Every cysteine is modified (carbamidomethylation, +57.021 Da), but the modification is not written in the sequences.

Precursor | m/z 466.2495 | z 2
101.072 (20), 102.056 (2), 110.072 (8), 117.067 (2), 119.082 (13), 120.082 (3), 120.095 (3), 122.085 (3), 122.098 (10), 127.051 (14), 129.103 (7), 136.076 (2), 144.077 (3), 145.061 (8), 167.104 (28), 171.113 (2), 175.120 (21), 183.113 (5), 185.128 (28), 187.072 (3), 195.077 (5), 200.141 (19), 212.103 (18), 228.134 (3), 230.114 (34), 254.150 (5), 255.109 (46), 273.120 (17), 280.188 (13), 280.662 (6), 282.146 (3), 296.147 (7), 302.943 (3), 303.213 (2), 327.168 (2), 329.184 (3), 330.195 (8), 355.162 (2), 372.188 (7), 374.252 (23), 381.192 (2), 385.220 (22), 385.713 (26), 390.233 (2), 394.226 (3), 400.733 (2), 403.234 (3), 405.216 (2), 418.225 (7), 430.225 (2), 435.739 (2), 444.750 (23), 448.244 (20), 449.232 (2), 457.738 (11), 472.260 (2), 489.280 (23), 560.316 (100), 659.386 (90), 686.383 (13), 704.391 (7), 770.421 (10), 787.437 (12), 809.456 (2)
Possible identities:
* [+43.0058]-TQVADAKR	highly likely
Monoisotopic mass: 930.4883 Da | Precursor error: -4.1 ppm | Intensity explained: 61% | Source protein: Inter-alpha-trypsin inhibitor heavy chain H2 (ITIH2, P19823) | Residues: 368-375 | Protein's organism: Homo sapiens | Measured neutral mass: 930.484 Da
Peak assignments:
- y5, 560.316
- y6, 659.386
- b2-H2O, 255.109
- y7-NH3²⁺, 385.713
- y4, 489.280
- y3, 374.252
- y7-H2O²⁺, 385.220
- y1, 175.120
- immonium Q, 101.072
- internal-AK, 200.141
- b2, 273.120
- y7, 787.437
- prec-NH3²⁺, 457.738
- y7-NH3, 770.421
- y6²⁺, 330.195
- b1, 145.061
- b3, 372.188
- y5²⁺, 280.662
- y7²⁺, 394.226
- internal-AD, 187.072
- internal-QV, 228.134
- internal-VA, 171.113
- y2, 303.213
- a1, 117.067
- b3-NH3, 355.162

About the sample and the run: The sample was obtained from Homo sapiens. Enzymatic digestion was performed using trypsin. Acquired with HCD fragmentation.